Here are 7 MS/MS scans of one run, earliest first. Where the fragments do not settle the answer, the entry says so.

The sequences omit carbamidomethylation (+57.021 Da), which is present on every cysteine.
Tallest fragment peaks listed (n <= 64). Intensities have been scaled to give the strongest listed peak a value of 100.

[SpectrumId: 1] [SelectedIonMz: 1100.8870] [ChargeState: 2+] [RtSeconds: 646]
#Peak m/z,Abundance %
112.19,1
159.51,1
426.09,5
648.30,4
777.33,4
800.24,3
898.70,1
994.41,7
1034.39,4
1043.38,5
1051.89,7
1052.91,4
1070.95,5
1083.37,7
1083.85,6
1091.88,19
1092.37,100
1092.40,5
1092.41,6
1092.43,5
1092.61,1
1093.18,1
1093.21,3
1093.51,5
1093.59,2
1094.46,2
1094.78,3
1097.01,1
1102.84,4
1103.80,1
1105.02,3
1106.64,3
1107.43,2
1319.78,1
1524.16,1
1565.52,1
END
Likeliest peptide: QS(ph)SSSAGDS(ph)DGEREDSAAER
Estimated probability: 0.15
Alternative assignments: QSS(ph)SSAGDS(ph)DGEREDSAAER, 0.10; QSSS(ph)SAGDS(ph)DGEREDSAAER, 0.10; QSSSS(ph)AGDS(ph)DGEREDSAAER, 0.10; anything else, 0.55
Peak assignments, taking the likeliest candidate:
| m/z | ion |
|---|---|
| 648.30 | y6 |
| 777.33 | y7 |
| 800.24 | b8 |
| 1051.89 | precursor-H3PO4++ |
| 1091.88 | precursor-H2O++ |
| 1092.37 | precursor-NH3++ |

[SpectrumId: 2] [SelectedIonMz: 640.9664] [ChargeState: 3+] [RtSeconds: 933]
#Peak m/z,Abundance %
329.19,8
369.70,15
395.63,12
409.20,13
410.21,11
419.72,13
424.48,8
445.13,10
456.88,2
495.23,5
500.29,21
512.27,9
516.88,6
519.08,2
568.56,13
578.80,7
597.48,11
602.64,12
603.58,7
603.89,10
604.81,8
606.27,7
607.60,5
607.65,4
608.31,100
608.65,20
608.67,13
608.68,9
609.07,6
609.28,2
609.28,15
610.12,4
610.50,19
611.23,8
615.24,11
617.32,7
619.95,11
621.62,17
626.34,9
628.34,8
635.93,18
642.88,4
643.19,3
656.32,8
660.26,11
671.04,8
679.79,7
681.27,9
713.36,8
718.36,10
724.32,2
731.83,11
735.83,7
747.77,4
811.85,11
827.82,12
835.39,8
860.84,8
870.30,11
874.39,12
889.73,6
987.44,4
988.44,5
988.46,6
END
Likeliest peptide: RTAS(ph)NPKVENEDEPVR
Estimated probability: 0.75
Alternative assignments: RT(ph)ASNPKVENEDEPVR, 0.15
Species: Homo sapiens
Peak assignments, taking the likeliest candidate:
| m/z | ion |
|---|---|
| 329.19 | b3 |
| 500.29 | y4 |
| 512.27 | b5-H3PO4 |
| 604.81 | b11-H3PO4++ |
| 608.31 | precursor-H3PO4+++ |
| 656.32 | y11++ |
| 713.36 | y12++ |
| 835.39 | b7 |
| 874.39 | y15-NH3++ |
| 987.44 | y8 |

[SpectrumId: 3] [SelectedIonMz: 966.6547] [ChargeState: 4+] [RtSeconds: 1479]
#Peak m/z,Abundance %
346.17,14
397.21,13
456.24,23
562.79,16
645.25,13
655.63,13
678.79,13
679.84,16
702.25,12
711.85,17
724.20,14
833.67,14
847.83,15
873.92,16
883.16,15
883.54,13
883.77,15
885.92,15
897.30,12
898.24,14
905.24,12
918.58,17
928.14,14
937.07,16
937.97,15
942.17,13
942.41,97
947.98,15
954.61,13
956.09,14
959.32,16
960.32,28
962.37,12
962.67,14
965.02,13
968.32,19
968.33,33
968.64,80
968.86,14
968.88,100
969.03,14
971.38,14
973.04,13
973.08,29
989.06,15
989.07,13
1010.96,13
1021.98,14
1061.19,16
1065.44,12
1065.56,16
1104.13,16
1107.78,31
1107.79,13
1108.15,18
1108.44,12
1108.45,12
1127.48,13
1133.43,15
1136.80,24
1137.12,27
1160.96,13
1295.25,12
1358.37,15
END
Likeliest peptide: no confident match

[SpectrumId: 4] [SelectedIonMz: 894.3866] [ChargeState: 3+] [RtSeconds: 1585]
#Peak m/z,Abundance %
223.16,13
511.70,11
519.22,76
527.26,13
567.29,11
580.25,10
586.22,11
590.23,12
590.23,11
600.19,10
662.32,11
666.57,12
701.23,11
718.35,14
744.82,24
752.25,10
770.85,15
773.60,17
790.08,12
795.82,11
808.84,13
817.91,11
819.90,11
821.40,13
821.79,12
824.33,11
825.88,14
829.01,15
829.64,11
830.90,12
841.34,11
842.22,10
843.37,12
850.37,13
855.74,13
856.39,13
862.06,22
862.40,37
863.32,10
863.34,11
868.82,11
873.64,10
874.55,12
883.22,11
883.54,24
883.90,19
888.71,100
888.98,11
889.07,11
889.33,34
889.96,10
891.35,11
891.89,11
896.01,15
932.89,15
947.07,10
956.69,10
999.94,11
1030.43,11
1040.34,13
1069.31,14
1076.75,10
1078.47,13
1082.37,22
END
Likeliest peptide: QQDLHLES(ph)PQRQPEY(ph)SPESPR
Estimated probability: 0.40
Alternative assignments: QQDLHLES(ph)PQRQPEYS(ph)PESPR, 0.30; QQDLHLES(ph)PQRQPEYSPES(ph)PR, 0.15; anything else, 0.15
Peak assignments, taking the likeliest candidate:
| m/z | ion |
|---|---|
| 567.29 | y5-H2O |
| 718.35 | b6-NH3 |
| 770.85 | b12++ |
| 825.88 | y13++ |
| 883.90 | b14++ |
| 888.71 | precursor-NH3+++ |
| 999.94 | b16-H3PO4++ |
| 1030.43 | y16++ |

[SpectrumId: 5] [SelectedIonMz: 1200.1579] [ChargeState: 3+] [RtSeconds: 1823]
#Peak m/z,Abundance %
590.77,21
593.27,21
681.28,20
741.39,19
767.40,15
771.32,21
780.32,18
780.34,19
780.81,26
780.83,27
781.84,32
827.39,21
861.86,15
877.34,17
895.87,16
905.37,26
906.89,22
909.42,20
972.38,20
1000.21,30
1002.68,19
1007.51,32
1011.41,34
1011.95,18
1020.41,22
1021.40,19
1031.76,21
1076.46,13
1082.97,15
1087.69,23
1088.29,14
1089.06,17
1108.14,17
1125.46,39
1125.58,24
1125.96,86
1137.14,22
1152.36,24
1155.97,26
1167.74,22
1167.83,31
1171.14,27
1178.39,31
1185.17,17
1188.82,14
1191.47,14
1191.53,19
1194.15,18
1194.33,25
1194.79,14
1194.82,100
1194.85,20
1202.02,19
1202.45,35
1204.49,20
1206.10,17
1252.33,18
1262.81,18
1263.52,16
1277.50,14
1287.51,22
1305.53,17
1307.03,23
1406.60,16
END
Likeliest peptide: SNDSTEQNLSDGTPMPDSYPTT(ph)PSSTDAATSESK
Estimated probability: 0.50
Alternative assignments: SNDSTEQNLSDGTPMPDSY(ph)PTTPSSTDAATSESK, 0.15; SNDSTEQNLSDGTPMPDSYPT(ph)TPSSTDAATSESK, 0.10; SNDSTEQNLSDGTPMPDSYPTTPSS(ph)TDAATSESK, 0.10; anything else, 0.15
Species: Homo sapiens
Peak assignments, taking the likeliest candidate:
| m/z | ion |
|---|---|
| 590.77 | y12++ |
| 681.28 | y13++ |
| 771.32 | y15-H2O++ |
| 780.32 | y15++ |
| 780.83 | y15++ M+1 |
| 861.86 | y16++ |
| 905.37 | y17++ |
| 909.42 | y9 |
| 972.38 | b9-NH3 |
| 1011.41 | y19++ |
| 1076.46 | b10 |
| 1125.46 | y21++ |
| 1125.96 | y21++ M+1 |
| 1171.14 | y33+++ |
| 1191.47 | b11 |
| 1194.15 | precursor-H2O+++ |
| 1204.49 | y23++ |
| 1305.53 | y25++ |

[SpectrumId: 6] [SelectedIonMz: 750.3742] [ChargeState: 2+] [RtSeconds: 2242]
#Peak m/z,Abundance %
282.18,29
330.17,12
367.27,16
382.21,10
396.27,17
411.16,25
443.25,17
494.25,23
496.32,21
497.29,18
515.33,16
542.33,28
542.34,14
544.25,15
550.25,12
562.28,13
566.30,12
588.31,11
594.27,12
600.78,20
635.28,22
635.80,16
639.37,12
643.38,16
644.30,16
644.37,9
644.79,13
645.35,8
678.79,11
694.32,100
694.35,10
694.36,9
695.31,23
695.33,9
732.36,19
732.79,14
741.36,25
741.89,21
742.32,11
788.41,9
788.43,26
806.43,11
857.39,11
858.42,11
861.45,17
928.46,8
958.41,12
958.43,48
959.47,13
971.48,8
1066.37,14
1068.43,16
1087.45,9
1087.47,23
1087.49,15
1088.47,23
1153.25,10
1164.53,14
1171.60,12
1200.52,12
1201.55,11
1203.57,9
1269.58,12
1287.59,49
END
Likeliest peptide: VLSLETYPVSS(ph)PK
Estimated probability: 0.85
Alternative assignments: VLSLETYPVS(ph)SPK, 0.15
Modifications: phosphorylation on S11; Formula: C65H107N14O24P; Mass error: +1.2 ppm; Species: Homo sapiens
Peak assignments, taking the likeliest candidate:
| m/z | ion |
|---|---|
| 282.18 | b3-H2O |
| 330.17 | SLE internal |
| 411.16 | y3 |
| 443.25 | LSLE internal |
| 542.33 | b5 |
| 544.25 | y9++ |
| 600.78 | y10++ |
| 635.28 | y11-H2O++ |
| 635.80 | y11-NH3++ |
| 644.30 | y11++ |
| 694.32 | y6 |
| 741.36 | precursor-H2O++ |
| 788.41 | b7-H2O |
| 806.43 | b7 |
| 857.39 | y7 |
| 958.43 | y8 |
| 1087.47 | y9 |
| 1088.47 | y9 M+1 |
| 1269.58 | y11-H2O |
| 1287.59 | y11 |

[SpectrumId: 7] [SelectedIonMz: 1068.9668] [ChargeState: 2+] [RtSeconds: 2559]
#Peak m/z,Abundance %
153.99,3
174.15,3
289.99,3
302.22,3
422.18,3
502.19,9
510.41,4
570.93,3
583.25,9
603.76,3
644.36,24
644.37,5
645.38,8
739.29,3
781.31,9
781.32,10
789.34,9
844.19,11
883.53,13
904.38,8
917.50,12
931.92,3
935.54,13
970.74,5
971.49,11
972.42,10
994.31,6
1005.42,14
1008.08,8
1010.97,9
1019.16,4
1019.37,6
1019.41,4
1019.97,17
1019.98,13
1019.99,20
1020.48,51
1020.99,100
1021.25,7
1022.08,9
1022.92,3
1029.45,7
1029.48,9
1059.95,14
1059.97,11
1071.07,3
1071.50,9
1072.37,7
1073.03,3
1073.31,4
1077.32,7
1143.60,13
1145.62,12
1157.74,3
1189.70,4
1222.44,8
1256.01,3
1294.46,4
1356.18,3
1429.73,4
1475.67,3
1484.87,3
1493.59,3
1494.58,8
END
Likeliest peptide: KS(ph)STVS(ph)EDVEATVPMLQR
Estimated probability: 0.35
Alternative assignments: KSS(ph)TVS(ph)EDVEATVPMLQR, 0.35; KSST(ph)VS(ph)EDVEATVPMLQR, 0.10; anything else, 0.20
Species: Homo sapiens
Peak assignments, taking the likeliest candidate:
| m/z | ion |
|---|---|
| 583.25 | b5 |
| 644.36 | y5 |
| 781.31 | b7-H3PO4 |
| 994.31 | b8 |
| 1019.98 | precursor-H3PO4++ |
| 1059.97 | precursor-H2O++ |
| 1143.60 | y10 |
| 1222.44 | b10 |
| 1493.59 | b13 |

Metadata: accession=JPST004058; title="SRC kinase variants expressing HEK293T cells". The sample derives from Homo sapiens. Conditions of this sample: strain: HEK293T; material: cell lysate; extract: TiO2 phosphopeptide enrichment; genotype: GFP only (control). Digest: trypsin.